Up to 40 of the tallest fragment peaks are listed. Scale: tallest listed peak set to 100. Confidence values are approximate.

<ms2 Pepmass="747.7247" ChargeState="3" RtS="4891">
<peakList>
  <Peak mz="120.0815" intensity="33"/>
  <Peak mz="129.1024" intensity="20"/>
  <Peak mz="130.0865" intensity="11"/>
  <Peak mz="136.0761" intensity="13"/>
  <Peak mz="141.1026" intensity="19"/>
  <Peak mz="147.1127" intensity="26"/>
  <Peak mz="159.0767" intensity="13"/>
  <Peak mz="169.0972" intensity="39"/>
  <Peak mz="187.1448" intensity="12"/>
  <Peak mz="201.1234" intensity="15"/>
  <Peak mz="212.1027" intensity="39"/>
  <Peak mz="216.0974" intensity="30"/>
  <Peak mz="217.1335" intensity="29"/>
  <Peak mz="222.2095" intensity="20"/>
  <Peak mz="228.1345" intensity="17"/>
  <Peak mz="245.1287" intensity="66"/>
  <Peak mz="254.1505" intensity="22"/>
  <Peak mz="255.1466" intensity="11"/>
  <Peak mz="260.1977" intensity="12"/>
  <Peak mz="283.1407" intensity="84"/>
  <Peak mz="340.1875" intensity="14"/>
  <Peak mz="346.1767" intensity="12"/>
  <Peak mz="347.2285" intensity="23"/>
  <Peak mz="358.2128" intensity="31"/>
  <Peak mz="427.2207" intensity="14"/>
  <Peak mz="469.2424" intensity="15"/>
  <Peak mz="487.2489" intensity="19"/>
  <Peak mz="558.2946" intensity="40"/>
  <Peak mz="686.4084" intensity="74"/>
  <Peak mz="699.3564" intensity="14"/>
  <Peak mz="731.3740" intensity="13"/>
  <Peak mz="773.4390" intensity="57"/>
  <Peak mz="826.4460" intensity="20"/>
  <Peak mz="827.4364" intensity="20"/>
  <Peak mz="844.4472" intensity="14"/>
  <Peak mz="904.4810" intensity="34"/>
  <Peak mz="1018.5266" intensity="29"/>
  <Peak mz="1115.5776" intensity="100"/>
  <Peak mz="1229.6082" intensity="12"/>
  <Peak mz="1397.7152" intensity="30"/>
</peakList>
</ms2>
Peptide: ASLNTPFIPANPNMSPLESIK (confidence 99%)
PTMs: none; Elemental formula: C100H161N25O31S; Error: +0.5 ppm; Intensity explained: 95%; Bond coverage: 13 of 20; Protein's organism: Homo sapiens; Order taken from the database: A1-S2, L3-T5, P6-F7, P9-A10, P16-E18
Ion assignments:
1115.5776	y10
283.1407	internal PAN
686.4084	y6
245.1287	internal PF
773.4390	y7
558.2946	y10(2+)
212.1027	internal NP
169.0972	internal PA
904.4810	y8
120.0815	immonium F
358.2128	internal PFI
1397.7152	y13
216.0974	internal NT
1018.5266	y9
217.1335	internal PF-CO
147.1127	y1
347.2285	y3
254.1505	b3-H2O
129.1024	y1-H2O
826.4460	b8-H2O
827.4364	b8-NH3
487.2489	b5
141.1026	internal PA-CO
228.1345	internal LN
201.1234	internal SL
469.2424	b5-H2O
699.3564	y13(2+)
427.2207	internal SPLE
844.4472	b8
340.1875	internal PLE
731.3740	b7
159.0767	b2
346.1767	internal TPF
1229.6082	y11
260.1977	y2
130.0865	y1-NH3

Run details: The sample was prepared from Homo sapiens. Sample details: material: liver tissue; method: LC-MS/MS, Q Exactive HF. For these spectra the fragmentation method was HCD.